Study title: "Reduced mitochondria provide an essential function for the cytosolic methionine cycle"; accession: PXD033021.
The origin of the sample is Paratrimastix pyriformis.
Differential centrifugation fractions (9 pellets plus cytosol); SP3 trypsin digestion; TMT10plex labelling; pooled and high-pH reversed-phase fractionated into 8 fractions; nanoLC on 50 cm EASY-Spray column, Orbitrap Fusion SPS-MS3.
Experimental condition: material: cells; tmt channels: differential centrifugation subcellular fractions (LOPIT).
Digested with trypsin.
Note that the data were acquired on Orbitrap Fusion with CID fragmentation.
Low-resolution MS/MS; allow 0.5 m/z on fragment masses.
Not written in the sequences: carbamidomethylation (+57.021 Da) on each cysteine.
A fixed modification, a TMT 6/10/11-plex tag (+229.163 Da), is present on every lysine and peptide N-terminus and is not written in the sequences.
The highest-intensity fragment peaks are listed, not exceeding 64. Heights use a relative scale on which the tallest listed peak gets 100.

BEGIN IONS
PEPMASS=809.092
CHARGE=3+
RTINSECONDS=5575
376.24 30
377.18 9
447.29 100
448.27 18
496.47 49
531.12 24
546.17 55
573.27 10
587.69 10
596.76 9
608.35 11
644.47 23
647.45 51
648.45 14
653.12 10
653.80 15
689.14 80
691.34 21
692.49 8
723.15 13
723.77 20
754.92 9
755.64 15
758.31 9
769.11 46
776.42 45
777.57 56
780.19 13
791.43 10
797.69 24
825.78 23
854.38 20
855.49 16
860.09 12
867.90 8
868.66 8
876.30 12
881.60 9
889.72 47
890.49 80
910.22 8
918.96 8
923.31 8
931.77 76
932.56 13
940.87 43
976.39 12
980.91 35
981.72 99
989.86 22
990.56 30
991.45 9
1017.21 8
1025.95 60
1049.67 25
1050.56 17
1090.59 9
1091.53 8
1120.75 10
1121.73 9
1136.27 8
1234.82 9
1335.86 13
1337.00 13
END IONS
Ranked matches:
  QGFEYHVTNACLETVAK: 99%
Chemical formula: C102[13C]8H171N25[15N]2O32S
Bonds covered: 13 of 16
Protein match: peptidylprolyl isomerase (PAPYR_4128, A0ABQ8USL5)
Residues: 269-285
Measured neutral mass: 2424.254 Da
Annotation: y2+ (447.29); b10++ (689.14); b16++ (1025.95); y3+ or b7++ (546.17); y4+ (647.45); b6++ (496.47); b13++ or y6+ (889.72); b11++ (769.11); y5+ (776.42); b14++ (940.87); b15-H2O++ (980.91); y1+ (376.24); y7+ (1049.67); b9-H2O++ (644.47); b15++ (989.86); b4+ (691.34); b5+ (854.38); y2+ M+1 (448.27); y7+ M+1 (1050.56); b9++ (653.80); y4+ M+1 (648.45); y8+ (1120.75); y1+ M+1 (377.18); b7+ (1090.59); y8+ M+1 (1121.73); b8++ (596.76); y13++ (867.90); b7+ M+1 (1091.53); b4+ M+1 (692.49); y14-H2O++ (923.31)